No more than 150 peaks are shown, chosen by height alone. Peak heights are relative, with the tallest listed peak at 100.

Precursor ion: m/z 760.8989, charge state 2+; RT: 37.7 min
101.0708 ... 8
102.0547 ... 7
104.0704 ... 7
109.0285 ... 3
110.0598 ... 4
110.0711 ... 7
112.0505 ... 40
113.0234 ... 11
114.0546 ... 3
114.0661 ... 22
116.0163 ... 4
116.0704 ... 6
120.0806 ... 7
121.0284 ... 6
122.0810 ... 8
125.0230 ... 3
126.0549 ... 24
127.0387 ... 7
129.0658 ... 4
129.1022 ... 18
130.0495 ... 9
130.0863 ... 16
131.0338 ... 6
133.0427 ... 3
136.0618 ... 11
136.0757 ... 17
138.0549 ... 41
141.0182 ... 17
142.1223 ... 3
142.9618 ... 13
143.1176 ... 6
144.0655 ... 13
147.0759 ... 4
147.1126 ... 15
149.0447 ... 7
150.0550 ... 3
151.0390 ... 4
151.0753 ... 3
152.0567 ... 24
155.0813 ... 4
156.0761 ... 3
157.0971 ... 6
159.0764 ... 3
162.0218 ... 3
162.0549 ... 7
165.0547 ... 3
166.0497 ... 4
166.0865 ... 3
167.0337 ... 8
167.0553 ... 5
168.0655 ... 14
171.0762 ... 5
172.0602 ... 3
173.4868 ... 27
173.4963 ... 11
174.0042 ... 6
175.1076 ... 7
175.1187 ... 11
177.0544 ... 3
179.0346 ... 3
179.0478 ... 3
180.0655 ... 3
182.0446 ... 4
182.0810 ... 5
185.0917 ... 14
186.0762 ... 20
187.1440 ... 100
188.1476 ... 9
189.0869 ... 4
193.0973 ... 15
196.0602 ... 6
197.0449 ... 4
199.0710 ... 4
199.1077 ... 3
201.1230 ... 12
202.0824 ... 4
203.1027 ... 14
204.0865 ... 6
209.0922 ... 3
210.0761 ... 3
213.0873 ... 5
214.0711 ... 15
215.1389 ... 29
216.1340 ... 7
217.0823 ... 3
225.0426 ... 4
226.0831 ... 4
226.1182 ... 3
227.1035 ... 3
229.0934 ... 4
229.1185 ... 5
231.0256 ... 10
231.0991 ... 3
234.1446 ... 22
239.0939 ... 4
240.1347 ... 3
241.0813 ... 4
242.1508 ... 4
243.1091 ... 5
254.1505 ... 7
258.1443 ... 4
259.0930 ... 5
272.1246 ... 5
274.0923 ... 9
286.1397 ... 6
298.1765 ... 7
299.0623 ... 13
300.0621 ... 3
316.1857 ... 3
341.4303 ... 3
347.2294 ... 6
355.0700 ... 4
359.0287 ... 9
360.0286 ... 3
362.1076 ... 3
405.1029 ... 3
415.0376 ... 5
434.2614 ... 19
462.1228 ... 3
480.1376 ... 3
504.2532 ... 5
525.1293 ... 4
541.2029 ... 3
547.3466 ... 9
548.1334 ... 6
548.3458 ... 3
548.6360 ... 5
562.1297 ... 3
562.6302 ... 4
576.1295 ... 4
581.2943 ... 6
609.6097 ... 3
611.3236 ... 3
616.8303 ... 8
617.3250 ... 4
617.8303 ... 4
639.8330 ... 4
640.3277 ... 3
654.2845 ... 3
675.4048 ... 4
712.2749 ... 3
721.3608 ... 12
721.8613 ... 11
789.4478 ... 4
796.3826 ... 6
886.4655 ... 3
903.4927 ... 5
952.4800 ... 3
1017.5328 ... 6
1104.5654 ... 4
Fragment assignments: 101.0708 [Q immonium]; 129.1022 [y1-H2O]; 130.0863 [y1-NH3]; 147.1126 [y1]; 187.1440 [a2]; 188.1476 [a2 M+1]; 215.1389 [b2]; 216.1340 [y2-H2O]; 234.1446 [y2]; 298.1765 [b3-H2O]; 316.1857 [b3]; 347.2294 [y3]; 434.2614 [y4]; 547.3466 [y5]; 548.3458 [y5 M+1]; 675.4048 [y6]; 789.4478 [y7]; 886.4655 [y8-NH3]; 903.4927 [y8]; 1017.5328 [y9]; 1104.5654 [y10]
Peptide matches:
  TLTTSNNNQLSLSK (almost certain, 99%)
Mods: none
Molecular formula: C62H109N19O25
Monoisotopic mass: 1519.7842 Da
Precursor error: -0.6 ppm
Backbone bonds with an ion: 12 of 13
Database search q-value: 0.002
Specificity: one end was not made by the enzyme
Stretches of unproven order: T1-L2

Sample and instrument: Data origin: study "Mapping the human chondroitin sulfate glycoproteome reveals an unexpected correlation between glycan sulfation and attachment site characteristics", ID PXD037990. Conditions of this sample: organism: Homo sapiens; material: urine; clinical group: healthy; extract: strong anion exchange enriched chondroitin sulfate glycopeptides. Digestion of the proteins employed trypsin. The instrument was Orbitrap Fusion, and the fragmentation method was HCD.